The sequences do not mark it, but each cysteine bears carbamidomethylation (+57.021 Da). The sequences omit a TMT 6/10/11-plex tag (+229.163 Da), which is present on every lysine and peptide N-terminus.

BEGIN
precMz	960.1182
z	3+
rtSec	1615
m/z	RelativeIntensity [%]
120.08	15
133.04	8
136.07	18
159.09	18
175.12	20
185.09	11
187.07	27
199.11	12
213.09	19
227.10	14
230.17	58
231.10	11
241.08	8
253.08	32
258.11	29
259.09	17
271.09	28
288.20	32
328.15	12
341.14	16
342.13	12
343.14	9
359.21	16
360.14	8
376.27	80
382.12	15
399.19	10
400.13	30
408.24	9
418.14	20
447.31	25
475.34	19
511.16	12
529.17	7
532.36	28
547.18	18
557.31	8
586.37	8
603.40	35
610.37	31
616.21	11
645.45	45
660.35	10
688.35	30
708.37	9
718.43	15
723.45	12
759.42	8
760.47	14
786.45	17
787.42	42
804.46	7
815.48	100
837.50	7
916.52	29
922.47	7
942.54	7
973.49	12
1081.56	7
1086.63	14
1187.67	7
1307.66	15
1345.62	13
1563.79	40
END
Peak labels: 376.27 -> y1 +K | 447.31 -> y2 +A | 610.37 -> y3 +Y | 723.45 -> y4 +L | 837.50 -> y5 +N | 1081.56 -> y7 +DE | 1307.66 -> y9 +PE | 359.21 -> b1 +E | 557.31 -> b3 +PT | 688.35 -> b4 +M | 787.42 -> b5 +V | 973.49 -> b6 +W | 1345.62 -> b9 +QED | 660.35 -> a4 | 759.42 -> a5 | 342.13 -> int EDP | 136.07 -> Imm-Y | 159.09 -> Imm-W | 230.17 -> whole tag
Rank 1: EPTMVWQEDPEPEDENLYAK - fairly high
Theoretical neutral mass: 2877.3784 Da | Intensity explained: 33% | Cleavages seen: 13 of 19 | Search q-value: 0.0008 | Neutral mass: 2877.333 Da | Stretches of unproven order: P2-T3, Q7-D9, P10-E11, P12-E13, D14-E15

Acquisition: Proteolysis: trypsin. Fragmentation by HCD.